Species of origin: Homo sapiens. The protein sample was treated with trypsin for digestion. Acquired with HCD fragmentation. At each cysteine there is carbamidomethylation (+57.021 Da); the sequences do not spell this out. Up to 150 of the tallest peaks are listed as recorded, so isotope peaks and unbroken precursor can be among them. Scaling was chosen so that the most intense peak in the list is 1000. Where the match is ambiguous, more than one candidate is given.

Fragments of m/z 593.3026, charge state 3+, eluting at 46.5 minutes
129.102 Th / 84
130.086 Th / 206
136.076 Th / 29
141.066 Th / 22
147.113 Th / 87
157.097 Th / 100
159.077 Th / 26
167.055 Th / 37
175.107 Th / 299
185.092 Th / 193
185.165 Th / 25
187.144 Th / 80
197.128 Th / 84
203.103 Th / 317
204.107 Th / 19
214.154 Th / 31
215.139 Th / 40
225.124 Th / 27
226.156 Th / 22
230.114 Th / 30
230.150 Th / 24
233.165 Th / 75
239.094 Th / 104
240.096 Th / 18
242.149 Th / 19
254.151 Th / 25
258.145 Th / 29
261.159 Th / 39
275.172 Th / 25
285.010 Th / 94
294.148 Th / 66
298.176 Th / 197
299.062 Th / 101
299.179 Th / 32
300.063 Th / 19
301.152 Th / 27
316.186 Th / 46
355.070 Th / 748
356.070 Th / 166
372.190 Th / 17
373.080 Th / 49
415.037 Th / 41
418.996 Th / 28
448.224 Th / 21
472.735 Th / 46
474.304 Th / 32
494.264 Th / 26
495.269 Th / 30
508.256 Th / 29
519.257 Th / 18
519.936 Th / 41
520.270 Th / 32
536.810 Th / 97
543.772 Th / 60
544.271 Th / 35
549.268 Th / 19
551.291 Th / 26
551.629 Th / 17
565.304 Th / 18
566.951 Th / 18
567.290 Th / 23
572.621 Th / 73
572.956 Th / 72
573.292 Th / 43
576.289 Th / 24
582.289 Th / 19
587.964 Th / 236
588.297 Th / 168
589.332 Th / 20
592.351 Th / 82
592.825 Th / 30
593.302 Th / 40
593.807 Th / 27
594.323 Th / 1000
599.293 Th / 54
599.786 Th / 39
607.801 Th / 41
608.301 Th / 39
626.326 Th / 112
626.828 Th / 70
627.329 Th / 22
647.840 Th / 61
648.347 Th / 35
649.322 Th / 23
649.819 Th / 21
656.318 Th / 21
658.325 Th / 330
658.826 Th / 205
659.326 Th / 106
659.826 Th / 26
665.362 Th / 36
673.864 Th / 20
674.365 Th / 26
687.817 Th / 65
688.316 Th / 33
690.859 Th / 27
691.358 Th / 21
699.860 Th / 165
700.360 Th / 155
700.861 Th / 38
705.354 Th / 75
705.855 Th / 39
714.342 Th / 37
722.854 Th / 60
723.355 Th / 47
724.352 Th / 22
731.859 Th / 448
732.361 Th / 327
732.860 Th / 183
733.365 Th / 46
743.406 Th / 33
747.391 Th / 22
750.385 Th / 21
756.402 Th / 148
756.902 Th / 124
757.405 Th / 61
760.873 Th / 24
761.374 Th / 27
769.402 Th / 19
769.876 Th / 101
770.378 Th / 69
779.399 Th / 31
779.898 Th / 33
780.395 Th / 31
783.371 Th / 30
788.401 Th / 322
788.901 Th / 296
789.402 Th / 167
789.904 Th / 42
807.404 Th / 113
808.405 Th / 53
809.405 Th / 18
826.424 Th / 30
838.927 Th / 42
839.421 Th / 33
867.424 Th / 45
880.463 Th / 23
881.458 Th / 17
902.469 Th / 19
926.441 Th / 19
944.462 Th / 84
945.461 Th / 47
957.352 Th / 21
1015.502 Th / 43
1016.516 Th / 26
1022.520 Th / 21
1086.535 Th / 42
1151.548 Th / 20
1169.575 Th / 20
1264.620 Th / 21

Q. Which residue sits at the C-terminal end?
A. Lysine (K).

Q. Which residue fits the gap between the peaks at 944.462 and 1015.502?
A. Spacing 71.040 -> alanine (A), residue mass 71.037.

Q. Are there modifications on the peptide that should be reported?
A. Yes. Present: oxidation on M16.

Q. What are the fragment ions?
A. 129.102 -> y1-H2O, 130.086 -> y1-NH3, 141.066 -> int(AS-H2O), 147.113 -> y1, 159.077 -> int(AS), 175.107 -> a2, 185.092 -> b2-H2O, 187.144 -> int(TL-CO), 197.128 -> int(TL-H2O), 203.103 -> b2, 204.107 -> b2 isotope, 215.139 -> int(TL), 230.114 -> int(TQ), 230.150 -> y2-CH4SO, 233.165 -> int(LF-CO), 261.159 -> int(LF), 294.148 -> y2, 298.176 -> b3-H2O, 299.179 -> b3-H2O isotope, 301.152 -> int(TQA), 316.186 -> b3, 372.190 -> int(TQAA), 472.735 -> y9^2, 494.264 -> y4, 508.256 -> y10^2, 543.772 -> y11^2, 544.271 -> y11^2 isotope, 565.304 -> y5, 593.302 -> prec^3, 599.293 -> y12-NH3^2, 607.801 -> y12^2, 608.301 -> y12^2 isotope, 626.326 -> y13-CH4SO^2, 626.828 -> y13-CH4SO^2 isotope, 627.329 -> y13-CH4SO^2 2nd isotope, 649.322 -> y13-H2O^2, 649.819 -> y13-H2O^2 isotope, 658.325 -> y13^2, 658.826 -> y13^2 isotope, 659.326 -> y13^2 2nd isotope, 659.826 -> y13^2 3rd isotope, 699.860 -> y14-CH4SO^2, 700.360 -> y14-CH4SO^2 isotope, 700.861 -> y14-CH4SO^2 2nd isotope, 722.854 -> y14-H2O^2, 723.355 -> y14-H2O^2 isotope, 731.859 -> y14^2, 732.361 -> y14^2 isotope, 732.860 -> y14^2 2nd isotope, 733.365 -> y14^2 3rd isotope, 743.406 -> y8-CH4SO, 750.385 -> y7, 756.402 -> y15-CH4SO^2, 756.902 -> y15-CH4SO^2 isotope, 757.405 -> y15-CH4SO^2 2nd isotope, 779.399 -> y15-H2O^2, 779.898 -> y15-H2O^2 isotope, 780.395 -> y15-H2O^2 2nd isotope, 788.401 -> y15^2, 788.901 -> y15^2 isotope, 789.402 -> y15^2 2nd isotope, 789.904 -> y15^2 3rd isotope, 807.404 -> y8, 808.405 -> y8 isotope, 809.405 -> y8 2nd isotope, 838.927 -> y16^2, 880.463 -> y9-CH4SO, 944.462 -> y9, 945.461 -> y9 isotope, 1015.502 -> y10, 1086.535 -> y11

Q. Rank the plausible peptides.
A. TTLFTQAAHGGQASLM[+15.9949]K [99%]

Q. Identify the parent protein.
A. YEATS domain-containing protein 2 (YEATS2, Q9ULM3), residues 907 to 923.